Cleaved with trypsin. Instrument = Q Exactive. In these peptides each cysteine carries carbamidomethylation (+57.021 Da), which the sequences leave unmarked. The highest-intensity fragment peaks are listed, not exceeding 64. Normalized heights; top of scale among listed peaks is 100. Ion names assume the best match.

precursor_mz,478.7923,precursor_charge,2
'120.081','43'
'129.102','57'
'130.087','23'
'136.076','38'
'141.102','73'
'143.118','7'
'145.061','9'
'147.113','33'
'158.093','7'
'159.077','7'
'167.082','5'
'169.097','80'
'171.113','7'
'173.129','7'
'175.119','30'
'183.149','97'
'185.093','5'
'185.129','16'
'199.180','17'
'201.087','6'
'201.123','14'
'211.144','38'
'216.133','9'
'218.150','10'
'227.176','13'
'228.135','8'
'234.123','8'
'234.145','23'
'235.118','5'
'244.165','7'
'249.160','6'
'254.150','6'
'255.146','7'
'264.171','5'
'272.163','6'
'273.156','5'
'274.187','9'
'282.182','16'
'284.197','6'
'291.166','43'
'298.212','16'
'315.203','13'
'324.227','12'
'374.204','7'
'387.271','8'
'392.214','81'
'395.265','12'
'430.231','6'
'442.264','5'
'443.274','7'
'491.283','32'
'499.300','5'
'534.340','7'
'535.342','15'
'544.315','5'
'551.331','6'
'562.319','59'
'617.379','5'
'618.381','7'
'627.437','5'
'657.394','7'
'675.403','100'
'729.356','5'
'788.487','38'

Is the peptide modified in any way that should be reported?
Negative.

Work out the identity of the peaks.
* 129.10 = y1-H2O+
* 130.09 = y1-NH3+
* 141.10 = a2+
* 143.12 = int AV-CO
* 145.06 = int GS
* 147.11 = y1+
* 159.08 = int TG
* 169.10 = b2+
* 171.11 = int AV
* 173.13 = int VT-CO
* 183.15 = int PI-CO
* 185.13 = int LA
* 199.18 = int IL-CO
* 201.12 = int VT
* 211.14 = int PI
* 216.13 = y2-H2O+
* 227.18 = int IL
* 234.15 = y2+
* 254.15 = int AVT-H2O
* 264.17 = b3-H2O+
* 272.16 = int AVT
* 273.16 = y3-H2O+
* 282.18 = b3+
* 284.20 = int LAV
* 291.17 = y3+
* 298.21 = int ILA
* 324.23 = int PIL
* 374.20 = y4-H2O+
* 392.21 = y4+
* 395.27 = b4+
* 443.27 = y9++
* 491.28 = y5+
* 562.32 = y6+
* 657.39 = y7-H2O+
* 675.40 = y7+
* 788.49 = y8+

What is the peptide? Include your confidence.
APILAVTGSK
Confidence: almost certain

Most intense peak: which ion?
m/z 675.403: y7+, the last 7 residues (LAVTGSK), charge 1+.

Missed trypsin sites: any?
None.

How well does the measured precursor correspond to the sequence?
Theory gives m/z 478.7924; the error is then -0.2 ppm.

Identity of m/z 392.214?
The ion y4+ accounts for m/z 392.214: the last 4 residues (TGSK), charge 1+.